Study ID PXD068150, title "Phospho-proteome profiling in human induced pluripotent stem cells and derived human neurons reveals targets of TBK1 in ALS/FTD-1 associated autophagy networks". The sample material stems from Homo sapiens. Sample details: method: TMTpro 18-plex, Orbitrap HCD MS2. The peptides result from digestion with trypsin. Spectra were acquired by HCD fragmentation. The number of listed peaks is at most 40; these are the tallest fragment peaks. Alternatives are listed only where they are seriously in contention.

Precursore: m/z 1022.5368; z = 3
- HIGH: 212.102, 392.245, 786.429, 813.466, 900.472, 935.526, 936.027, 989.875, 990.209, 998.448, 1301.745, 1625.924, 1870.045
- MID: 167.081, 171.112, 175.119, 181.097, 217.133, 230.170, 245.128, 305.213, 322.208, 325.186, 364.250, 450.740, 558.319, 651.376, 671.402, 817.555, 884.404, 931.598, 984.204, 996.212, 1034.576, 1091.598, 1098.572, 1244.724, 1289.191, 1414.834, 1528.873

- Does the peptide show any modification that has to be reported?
  Yes. What should be reported: a TMTpro tag on the N-terminus, phosphorylation on S3 and a TMTpro tag on K21.

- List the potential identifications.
  (tmtpro)-SPS(ph)LDNPTPFPNLGPSENPLK(tmtpro)R 98%

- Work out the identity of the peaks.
  y1 at 175.119, y4 at 817.555, y5 at 931.598, y8 at 1244.724, y9 at 1301.745, y9++ at 651.376, y10 at 1414.834, y11 at 1528.873, y12 at 1625.924, y12++ at 813.466, y14 at 1870.045, y14++ at 935.526, y16++ at 1034.576, y17++ at 1091.598, b1 at 392.245, b5 at 884.404, b6 at 998.448, b3-H3PO4 at 558.319, b4-H3PO4 at 671.402, b5-H3PO4 at 786.429, b6-H3PO4 at 900.472, b8-H3PO4 at 1098.572, a1 at 364.250, parent-H3PO4+++ at 989.875, internal LG at 171.112, internal NP at 212.102, internal PF-CO at 217.133, internal PF at 245.128, internal PNL at 325.186, whole tag at 305.213, y14++ 13C at 936.027, parent-H3PO4+++ 13C at 990.209